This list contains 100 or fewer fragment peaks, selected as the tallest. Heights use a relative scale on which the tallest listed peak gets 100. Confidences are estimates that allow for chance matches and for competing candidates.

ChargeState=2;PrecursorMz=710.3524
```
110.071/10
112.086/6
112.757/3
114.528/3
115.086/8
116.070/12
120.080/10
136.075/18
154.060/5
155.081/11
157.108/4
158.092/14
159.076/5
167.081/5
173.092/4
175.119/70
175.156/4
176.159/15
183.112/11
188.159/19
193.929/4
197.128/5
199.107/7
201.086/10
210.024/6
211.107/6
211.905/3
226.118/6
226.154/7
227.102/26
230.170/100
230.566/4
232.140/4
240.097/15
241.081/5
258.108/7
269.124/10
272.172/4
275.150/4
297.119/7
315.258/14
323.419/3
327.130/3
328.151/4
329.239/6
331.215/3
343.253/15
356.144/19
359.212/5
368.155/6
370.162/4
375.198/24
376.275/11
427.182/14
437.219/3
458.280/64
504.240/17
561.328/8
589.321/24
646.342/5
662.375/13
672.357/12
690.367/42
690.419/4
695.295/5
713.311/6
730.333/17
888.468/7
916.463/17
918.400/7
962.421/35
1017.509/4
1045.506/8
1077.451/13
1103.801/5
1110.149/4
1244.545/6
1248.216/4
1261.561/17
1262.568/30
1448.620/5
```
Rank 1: [TMT6plex]-LN[Deamidated]MTPEEAER (99%)
Elemental formula: C56[13C]4H99N14[15N]O22S; Cleavages seen: 7 of 9; Protein: Eukaryotic translation initiation factor 3 subunit E (EIF3E, P60228); Residues: 360-369; Protein's organism: Homo sapiens; Measured neutral mass: 1418.690 Da; Order not shown by the fragments: P5-E6, A8-E9
Explained peaks: 112.086 -> Imm-R-NH3; 157.108 -> y1-H2O; 158.092 -> y1-NH3; 173.092 -> internal EA-CO; 175.119 -> y1; 199.107 -> internal TP; 201.086 -> internal EA; 227.102 -> internal PE; 230.170 -> cleaved tag; 315.258 -> a1; 328.151 -> internal TPE; 343.253 -> b1; 356.144 -> internal PEE; 375.198 -> y3; 427.182 -> internal PEEA; 458.280 -> b2; 504.240 -> y4; 561.328 -> a3; 589.321 -> b3; 662.375 -> a4; 672.357 -> b4-H2O; 690.367 -> b4; 713.311 -> y6-NH3; 730.333 -> y6; 888.468 -> a6; 916.463 -> b6; 962.421 -> y8; 1017.509 -> a7; 1045.506 -> b7; 1077.451 -> y9

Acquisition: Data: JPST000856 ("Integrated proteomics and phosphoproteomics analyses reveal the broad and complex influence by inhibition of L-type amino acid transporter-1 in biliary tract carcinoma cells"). Material from Homo sapiens was analysed. Recorded for this sample: strain: KKU-213; material: biliary tract cancer cells; extract: whole proteome. Cleavage enzyme: trypsin. Measured on Q Exactive.